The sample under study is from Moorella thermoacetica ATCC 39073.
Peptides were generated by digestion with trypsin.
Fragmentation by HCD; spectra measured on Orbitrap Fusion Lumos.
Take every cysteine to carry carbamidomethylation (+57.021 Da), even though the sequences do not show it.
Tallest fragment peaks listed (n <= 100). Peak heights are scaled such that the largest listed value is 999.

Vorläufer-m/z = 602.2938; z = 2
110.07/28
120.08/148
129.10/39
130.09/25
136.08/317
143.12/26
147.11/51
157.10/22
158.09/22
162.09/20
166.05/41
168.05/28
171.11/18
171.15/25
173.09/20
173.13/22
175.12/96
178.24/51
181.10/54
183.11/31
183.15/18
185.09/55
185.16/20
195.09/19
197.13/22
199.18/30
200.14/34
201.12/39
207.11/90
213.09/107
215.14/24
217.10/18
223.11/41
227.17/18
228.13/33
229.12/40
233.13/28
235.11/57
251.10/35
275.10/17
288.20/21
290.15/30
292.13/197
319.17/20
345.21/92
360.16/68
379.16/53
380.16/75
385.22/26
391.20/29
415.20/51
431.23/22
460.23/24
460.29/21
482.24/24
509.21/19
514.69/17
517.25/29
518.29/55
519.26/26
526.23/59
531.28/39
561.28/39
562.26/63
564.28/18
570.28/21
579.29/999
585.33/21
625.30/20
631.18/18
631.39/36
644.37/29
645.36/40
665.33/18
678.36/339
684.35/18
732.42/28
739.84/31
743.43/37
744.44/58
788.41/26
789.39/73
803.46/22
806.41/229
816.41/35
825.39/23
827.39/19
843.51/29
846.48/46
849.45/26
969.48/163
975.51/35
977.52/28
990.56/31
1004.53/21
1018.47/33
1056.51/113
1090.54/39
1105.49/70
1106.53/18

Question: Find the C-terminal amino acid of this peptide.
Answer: Arginine, R.

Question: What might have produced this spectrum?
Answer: FSYQVPYGSR
P(correct): 0.99

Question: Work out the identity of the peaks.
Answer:
- 120.08: imm F
- 136.08: imm Y
- 158.09: y(1)-17
- 175.12: y(1)
- 197.13: int VP
- 200.14: int QV-28
- 207.11: a(2)
- 217.10: b(2)-18
- 223.11: int SY-28
- 228.13: int QV
- 235.11: b(2)
- 251.10: int SY
- 290.15: y(5)^2+
- 292.13: int YQ
- 319.17: y(3)
- 380.16: b(3)-18
- 391.20: int YQV
- 482.24: y(4)
- 526.23: b(4)
- 561.28: y(5)-18
- 562.26: y(5)-17
- 579.29: y(5)
- 625.30: b(5)
- 678.36: y(6)
- 788.41: y(7)-18
- 789.39: y(7)-17
- 806.41: y(7)
- 969.48: y(8)
- 1056.51: y(9)
Likely interfering peptide: LDENTLTEIR, 2+, precursor 602.31. Ions: b(2) 229.12, y(2) 288.20, y(4) 518.29, y(6) 732.42, y(8) 975.51, y(9) 1090.54